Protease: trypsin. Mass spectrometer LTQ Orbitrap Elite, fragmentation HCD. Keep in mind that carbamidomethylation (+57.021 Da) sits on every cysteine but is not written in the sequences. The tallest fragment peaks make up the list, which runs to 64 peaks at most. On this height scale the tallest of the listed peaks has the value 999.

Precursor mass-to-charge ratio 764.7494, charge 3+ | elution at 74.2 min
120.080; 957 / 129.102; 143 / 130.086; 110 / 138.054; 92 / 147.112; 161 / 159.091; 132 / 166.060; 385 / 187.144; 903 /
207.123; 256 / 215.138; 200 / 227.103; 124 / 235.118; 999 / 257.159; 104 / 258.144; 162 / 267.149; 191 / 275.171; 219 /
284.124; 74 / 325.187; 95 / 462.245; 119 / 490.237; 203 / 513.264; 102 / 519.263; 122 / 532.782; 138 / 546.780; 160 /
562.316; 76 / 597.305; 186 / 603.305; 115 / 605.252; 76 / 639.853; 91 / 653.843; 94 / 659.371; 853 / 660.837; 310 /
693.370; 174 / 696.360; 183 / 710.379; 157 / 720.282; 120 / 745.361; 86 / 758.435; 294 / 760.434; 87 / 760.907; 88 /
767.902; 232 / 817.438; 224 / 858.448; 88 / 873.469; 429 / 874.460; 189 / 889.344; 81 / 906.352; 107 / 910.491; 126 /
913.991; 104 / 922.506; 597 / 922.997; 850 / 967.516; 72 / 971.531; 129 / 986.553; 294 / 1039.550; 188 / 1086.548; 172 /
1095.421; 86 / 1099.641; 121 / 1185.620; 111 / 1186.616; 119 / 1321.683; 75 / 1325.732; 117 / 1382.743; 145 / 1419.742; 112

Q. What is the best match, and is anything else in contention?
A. TLPHPNLHGPEILDVPSTVQK (prob. 0.99)

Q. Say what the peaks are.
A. 147.11 y1; 275.17 y2; 562.32 y5; 659.37 y6; 758.44 y7; 873.47 y8; 986.55 y9; 1099.64 y10; 1325.73 y12; 1382.74 y13; 922.51 y17²⁺; 1039.55 y19²⁺; 693.37 y19³⁺; 215.14 b2; 910.49 b8; 967.52 b9; 532.78 b10²⁺; 597.31 b11²⁺; 653.84 b12²⁺; 710.38 b13²⁺; 767.90 b14²⁺; 817.44 b15²⁺; 129.10 y1-H2O; 130.09 y1-NH3; 257.16 y2-H2O; 258.14 y2-NH3; 913.99 y17-NH3²⁺; 187.14 a2; 207.12 internal PH-CO; 227.10 internal PE; 235.12 internal PH; 284.12 internal GPE; 325.19 internal PNL; 462.25 internal HPNL; 513.26 internal PSTVQ; 519.26 internal PNLHG; 696.36 internal PHPNLH